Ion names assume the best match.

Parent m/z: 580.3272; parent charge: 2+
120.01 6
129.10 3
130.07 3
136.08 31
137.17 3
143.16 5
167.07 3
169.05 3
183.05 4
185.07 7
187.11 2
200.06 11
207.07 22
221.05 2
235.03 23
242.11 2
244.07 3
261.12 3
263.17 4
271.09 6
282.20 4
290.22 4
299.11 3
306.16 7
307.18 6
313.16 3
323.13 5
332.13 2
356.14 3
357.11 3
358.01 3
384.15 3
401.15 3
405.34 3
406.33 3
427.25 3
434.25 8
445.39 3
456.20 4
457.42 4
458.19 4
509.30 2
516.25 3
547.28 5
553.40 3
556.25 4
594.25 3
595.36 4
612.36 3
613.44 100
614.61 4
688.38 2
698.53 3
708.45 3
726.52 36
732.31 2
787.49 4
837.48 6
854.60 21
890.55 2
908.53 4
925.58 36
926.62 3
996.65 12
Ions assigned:
y1: 185.07
y3: 445.39
y5: 613.44
y6: 726.52
y7: 854.60
y8: 925.58
y9: 996.65
b2: 235.03
b3: 306.16
b4: 434.25
b5: 547.28
y5-H2O: 595.36
y6-H2O: 708.45
y7-NH3: 837.48
y8-NH3: 908.53
a2: 207.07
y5 isotope: 614.61
y8 isotope: 926.62
Top hit: YAAQLPALFR(+10) (confidence 99%)
Elemental formula: C49[13C]6H84N10[15N]4O13; Theoretical neutral mass: 1158.6425 Da; Share of listed intensity explained: 61%; Protein: Proline-, glutamic acid- and leucine-rich protein 1 (PELP1, Q8IZL8); Position in protein: 161-170; Protein's organism: Homo sapiens

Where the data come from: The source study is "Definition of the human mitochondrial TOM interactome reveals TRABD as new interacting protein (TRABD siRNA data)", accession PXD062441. Derived from Homo sapiens. Recorded for this sample: strain: HEK293 Flp-In T-REx; material: whole cell lysate; medium: SILAC DMEM high glucose with 10% dialyzed FBS; time: 72 h after siRNA transfection; silac mix: TRABD siRNA versus non-targeting siRNA. Peptides were generated by digestion with trypsin. Data were collected with HCD fragmentation on Orbitrap Ascend. Fragments were measured at unit resolution, so match them within 0.5 m/z.